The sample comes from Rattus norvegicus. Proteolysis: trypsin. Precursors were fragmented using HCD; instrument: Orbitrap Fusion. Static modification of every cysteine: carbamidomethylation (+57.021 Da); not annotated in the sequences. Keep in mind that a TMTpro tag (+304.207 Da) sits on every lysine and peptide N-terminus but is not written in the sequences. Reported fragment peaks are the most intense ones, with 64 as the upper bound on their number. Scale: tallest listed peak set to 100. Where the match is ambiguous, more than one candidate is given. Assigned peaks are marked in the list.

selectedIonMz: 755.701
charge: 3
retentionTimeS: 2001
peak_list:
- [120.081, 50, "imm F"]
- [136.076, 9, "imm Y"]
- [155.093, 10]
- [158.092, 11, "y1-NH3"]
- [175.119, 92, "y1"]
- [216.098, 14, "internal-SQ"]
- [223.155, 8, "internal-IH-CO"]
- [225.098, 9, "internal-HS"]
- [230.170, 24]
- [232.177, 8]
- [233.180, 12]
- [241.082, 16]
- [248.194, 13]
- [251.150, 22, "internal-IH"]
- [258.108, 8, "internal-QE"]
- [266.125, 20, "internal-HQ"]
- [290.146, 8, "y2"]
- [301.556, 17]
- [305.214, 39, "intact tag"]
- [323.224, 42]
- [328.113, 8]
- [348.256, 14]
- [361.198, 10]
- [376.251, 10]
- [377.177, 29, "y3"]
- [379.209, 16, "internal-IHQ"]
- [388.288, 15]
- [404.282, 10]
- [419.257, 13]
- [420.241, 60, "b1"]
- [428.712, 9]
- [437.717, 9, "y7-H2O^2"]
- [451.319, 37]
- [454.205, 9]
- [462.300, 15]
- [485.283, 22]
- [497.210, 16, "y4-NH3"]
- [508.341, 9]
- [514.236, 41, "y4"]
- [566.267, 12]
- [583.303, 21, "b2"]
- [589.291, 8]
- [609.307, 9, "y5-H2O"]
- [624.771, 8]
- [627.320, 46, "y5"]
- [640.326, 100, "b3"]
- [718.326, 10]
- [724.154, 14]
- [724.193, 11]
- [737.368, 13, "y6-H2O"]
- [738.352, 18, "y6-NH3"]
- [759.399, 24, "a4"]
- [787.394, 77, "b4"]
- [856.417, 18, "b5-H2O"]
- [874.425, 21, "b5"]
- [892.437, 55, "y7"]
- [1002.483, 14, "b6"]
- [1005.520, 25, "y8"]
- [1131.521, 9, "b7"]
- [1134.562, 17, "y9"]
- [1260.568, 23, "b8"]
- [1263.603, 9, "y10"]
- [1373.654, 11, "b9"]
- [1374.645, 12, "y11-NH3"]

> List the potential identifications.
1) DYGFSQEEIHQLHSDR, probability 99%

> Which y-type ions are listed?
y1, y2, y3, y4, y5, y7, y8, y9 and y10.

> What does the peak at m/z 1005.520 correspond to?
m/z: 1005.520 | Ion: y8 | Description: the last 8 residues (IHQLHSDR), charge 1+